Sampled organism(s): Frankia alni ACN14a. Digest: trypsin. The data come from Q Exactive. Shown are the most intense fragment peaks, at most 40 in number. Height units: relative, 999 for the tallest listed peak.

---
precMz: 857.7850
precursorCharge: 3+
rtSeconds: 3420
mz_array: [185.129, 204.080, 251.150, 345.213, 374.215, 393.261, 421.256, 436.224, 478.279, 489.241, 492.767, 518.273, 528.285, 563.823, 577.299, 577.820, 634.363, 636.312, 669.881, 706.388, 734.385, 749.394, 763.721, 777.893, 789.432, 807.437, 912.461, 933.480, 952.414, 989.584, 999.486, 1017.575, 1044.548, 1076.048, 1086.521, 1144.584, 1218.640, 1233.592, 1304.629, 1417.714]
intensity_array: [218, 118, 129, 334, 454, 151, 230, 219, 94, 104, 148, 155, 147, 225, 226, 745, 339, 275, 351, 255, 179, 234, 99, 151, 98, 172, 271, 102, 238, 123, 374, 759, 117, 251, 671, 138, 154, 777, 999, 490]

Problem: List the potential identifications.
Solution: LAVHGLDTPLHLAFSSYLFDAAGR (confident)

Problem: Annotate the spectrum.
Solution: b(2) (185.129), int(LH) (251.150), y(4) (374.215), a(4) (393.261), b(4) (421.256), b(5) (478.279), y(5) (489.241), b(11) 2+ (577.820), b(12) 2+ (634.363), y(6) (636.312), b(13) 2+ (669.881), b(7) (706.388), y(7) (749.394), y(14) 2+ (777.893), b(8)-H2O (789.432), b(8) (807.437), y(8) (912.461), y(17) 2+ (933.480), a(10) (989.584), y(9) (999.486), b(10) (1017.575), y(20) 2+ (1076.048), y(10) (1086.521), y(21) 2+ (1144.584), y(11) (1233.592), y(12) (1304.629), y(13) (1417.714)